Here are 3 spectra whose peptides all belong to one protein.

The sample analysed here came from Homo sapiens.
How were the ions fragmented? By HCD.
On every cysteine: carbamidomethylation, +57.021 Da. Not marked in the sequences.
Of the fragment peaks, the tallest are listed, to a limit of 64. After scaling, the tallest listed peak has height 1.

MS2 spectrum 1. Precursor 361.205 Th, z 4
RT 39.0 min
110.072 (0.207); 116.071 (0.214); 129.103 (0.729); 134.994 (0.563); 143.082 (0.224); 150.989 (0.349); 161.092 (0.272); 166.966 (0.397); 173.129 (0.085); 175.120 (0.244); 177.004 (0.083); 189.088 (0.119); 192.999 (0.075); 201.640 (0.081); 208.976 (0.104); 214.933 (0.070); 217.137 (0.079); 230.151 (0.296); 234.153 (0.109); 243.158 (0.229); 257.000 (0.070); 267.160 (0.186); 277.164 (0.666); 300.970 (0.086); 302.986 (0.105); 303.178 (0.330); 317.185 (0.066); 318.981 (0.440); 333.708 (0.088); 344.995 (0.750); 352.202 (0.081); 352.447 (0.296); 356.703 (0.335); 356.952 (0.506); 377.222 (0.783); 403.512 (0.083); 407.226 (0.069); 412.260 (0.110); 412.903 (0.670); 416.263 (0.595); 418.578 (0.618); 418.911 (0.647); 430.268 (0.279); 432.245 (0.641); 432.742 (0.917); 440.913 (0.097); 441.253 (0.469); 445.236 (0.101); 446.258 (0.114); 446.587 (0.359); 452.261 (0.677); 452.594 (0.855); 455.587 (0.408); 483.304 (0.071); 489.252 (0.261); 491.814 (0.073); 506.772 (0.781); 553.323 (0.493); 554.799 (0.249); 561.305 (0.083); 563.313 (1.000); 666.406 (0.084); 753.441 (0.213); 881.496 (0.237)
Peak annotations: 175.12 is y1 +R, 303.18 is y2 +Q, 416.26 is y3 +L, 553.32 is y4 +H, 277.16 is y4++, 666.41 is y5 +L, 333.71 is y5++, 753.44 is y6 +S, 377.22 is y6++, 881.50 is y7 +Q, 441.25 is y7++, 506.77 is y8++ +M, 563.31 is y9++ +I, 418.58 is y10+++ +K, 452.26 is y11+++ +T, 189.09 is b2 +ST, 317.19 is b3 +K, 430.27 is b4 +I, 561.31 is b5 +M, 432.25 is y7-H2O++, 432.74 is y7-NH3++, 554.80 is y9-NH3++, 412.26 is b4-H2O, 161.09 is a2, 356.70 is parent-H2O++++, 356.95 is parent-NH3++++, 230.15 is int. TK, 110.07 is immonium H, 418.91 is y10+++ M+1, 452.59 is y11+++ M+1
Best candidate: STKIMQSLHLQR
Assignment confidence: 99%

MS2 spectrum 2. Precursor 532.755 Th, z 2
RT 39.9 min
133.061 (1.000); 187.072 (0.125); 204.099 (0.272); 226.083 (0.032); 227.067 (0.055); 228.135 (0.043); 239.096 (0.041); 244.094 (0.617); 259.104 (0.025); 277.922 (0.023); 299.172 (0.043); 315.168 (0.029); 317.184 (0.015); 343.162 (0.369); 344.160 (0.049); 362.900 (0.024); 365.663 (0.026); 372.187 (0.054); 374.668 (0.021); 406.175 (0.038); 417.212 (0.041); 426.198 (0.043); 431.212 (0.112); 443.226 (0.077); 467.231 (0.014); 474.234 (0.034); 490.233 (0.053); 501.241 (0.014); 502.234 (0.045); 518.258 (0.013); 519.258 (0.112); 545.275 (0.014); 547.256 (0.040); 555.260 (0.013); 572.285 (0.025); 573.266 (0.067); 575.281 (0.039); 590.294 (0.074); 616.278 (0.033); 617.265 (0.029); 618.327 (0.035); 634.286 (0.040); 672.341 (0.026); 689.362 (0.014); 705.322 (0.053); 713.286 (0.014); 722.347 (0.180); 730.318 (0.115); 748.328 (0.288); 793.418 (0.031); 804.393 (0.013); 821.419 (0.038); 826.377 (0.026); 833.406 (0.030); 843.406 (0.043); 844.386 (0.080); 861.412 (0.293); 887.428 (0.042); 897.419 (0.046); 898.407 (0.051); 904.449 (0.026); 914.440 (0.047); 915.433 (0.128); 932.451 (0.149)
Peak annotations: 133.06 is y1 +N, 204.10 is y2 +A, 317.18 is y3 +L, 518.26 is y5 +SN, 575.28 is y6 +G, 722.35 is y7 +F, 821.42 is y8 +V, 244.09 is b2 +DQ, 343.16 is b3 +V, 490.23 is b4 +F, 547.26 is b5 +G, 634.29 is b6 +S, 748.33 is b7 +N, 861.41 is b8 +L, 932.45 is b9 +A, 187.07 is y2-NH3, 299.17 is y3-H2O, 705.32 is y7-NH3, 804.39 is y8-NH3, 226.08 is b2-H2O, 227.07 is b2-NH3, 616.28 is b6-H2O, 617.27 is b6-NH3, 730.32 is b7-H2O, 843.41 is b8-H2O, 844.39 is b8-NH3, 914.44 is b9-H2O, 915.43 is b9-NH3, 315.17 is a3, 519.26 is a5, 228.14 is int. QV, 259.10 is int. GSN, 372.19 is int. GSNL, 406.18 is int. FGSN
Best candidate: DQVFGSNLAN
Assignment confidence: 99%

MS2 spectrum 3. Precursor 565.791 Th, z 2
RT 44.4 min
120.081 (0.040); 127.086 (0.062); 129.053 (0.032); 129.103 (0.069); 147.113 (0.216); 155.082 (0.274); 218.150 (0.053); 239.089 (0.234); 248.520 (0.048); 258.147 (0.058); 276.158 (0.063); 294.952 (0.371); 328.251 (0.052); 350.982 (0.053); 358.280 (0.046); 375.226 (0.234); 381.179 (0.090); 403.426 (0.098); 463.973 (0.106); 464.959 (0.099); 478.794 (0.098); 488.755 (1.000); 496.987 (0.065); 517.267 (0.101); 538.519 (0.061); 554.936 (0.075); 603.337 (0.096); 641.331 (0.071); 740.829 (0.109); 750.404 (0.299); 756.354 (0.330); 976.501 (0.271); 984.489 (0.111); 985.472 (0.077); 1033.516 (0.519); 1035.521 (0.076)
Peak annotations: 147.11 is y1 +K, 276.16 is y2 +E, 375.23 is y3 +V, 603.34 is y5 +LD, 750.40 is y6 +F, 976.50 is y8 +PE, 488.76 is y8++, 1033.52 is y9 +G, 517.27 is y9++, 155.08 is b2 +PG, 381.18 is b4 +PE, 641.33 is b6 +FL, 756.35 is b7 +D, 129.10 is y1-H2O, 258.15 is y2-H2O, 127.09 is a2, 120.08 is immonium F
Best candidate: PGPEFLDVEK
Assignment confidence: 99%

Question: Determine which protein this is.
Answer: Rho GTPase-activating protein 12 (ARHGAP12, Q8IWW6).

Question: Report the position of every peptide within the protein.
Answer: STKIMQSLHLQR (91-102), PGPEFLDVEK (181-190), DQVFGSNLAN (651-660).

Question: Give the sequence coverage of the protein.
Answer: Of 846 residues, they cover 32 (4%).